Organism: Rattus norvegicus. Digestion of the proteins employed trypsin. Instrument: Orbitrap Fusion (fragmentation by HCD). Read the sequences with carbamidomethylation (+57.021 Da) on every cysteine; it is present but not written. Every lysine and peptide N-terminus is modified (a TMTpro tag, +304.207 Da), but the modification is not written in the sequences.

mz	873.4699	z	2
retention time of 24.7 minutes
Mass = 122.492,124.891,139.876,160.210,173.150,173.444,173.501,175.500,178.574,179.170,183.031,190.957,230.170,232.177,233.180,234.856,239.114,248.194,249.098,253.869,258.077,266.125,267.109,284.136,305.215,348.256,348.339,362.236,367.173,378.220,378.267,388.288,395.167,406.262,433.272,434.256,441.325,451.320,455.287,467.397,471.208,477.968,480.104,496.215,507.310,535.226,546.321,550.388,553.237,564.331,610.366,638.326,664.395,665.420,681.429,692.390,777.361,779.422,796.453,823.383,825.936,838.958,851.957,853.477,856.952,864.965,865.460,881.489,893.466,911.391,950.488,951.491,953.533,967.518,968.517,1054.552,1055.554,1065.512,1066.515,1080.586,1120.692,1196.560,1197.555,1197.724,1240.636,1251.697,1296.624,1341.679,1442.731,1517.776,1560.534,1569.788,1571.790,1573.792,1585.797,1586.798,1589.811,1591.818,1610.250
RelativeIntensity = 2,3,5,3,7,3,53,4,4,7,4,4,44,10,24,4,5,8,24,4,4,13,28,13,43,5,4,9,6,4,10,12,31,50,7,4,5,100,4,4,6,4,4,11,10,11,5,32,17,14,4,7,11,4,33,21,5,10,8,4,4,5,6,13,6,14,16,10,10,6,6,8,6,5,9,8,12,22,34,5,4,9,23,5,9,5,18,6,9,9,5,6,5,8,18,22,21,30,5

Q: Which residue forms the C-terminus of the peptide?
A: K = lysine.

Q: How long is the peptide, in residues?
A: A total of 11 residues.

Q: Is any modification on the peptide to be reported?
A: None to report.

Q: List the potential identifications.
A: TTGQSNGDMVK 0.99

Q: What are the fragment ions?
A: y1 = 451.32, b1 = 406.26, intact tag = 305.22, y3 = 681.43, y2 = 550.39, b8 = 1065.51, b4 = 692.39, precursor-NH3^2+ M+1 = 865.46, b3 = 564.33, precursor-NH3^2+ = 864.97, y5 = 853.48, a4 = 664.40, b2 = 507.31, b6 = 893.47, a1 = 378.27, b5 = 779.42, b9 = 1196.56, y4 = 796.45, y7 = 1054.55, b7 = 950.49, b3-H2O = 546.32, y6 = 967.52

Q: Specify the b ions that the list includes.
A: b1, b2, b3, b4, b5, b6, b7, b8 and b9.

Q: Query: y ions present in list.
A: y1, y2, y3, y4, y5, y6 and y7.